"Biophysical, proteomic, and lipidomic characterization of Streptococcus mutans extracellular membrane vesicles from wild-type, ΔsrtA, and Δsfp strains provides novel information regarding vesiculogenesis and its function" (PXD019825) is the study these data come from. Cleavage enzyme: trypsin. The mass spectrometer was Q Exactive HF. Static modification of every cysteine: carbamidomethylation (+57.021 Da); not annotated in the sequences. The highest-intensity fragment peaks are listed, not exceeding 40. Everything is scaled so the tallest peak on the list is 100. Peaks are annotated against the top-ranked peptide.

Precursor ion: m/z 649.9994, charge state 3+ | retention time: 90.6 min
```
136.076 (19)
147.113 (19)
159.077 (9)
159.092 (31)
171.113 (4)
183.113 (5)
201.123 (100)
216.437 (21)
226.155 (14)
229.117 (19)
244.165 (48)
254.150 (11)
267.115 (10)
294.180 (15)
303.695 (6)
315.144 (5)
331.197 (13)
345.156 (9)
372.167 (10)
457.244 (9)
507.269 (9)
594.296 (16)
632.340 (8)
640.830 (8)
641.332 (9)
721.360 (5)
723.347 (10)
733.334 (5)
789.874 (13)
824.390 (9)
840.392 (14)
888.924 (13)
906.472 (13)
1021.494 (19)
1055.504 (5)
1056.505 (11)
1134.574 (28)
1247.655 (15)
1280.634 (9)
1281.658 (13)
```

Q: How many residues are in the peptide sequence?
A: Its length is 16 residues.

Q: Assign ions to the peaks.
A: y1 (147.113), y2 (294.180), y3 (457.244), y5 (721.360), y7 (906.472), y8 (1021.494), y9 (1134.574), y10 (1247.655), b2 (229.117), a2 (201.123), internal TG (159.077), internal WQ (315.144), internal TGW (345.156), internal GWQ (372.167), Imm-Y (136.076), Imm-W (159.092)

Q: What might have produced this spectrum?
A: DLTGWQIIDGKTYYFK
ID confidence: almost certain

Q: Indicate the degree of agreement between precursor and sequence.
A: The expected m/z is 649.9999, making the error -0.7 ppm.

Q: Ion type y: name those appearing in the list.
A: y1, y2, y3, y5, y7, y8, y9 and y10.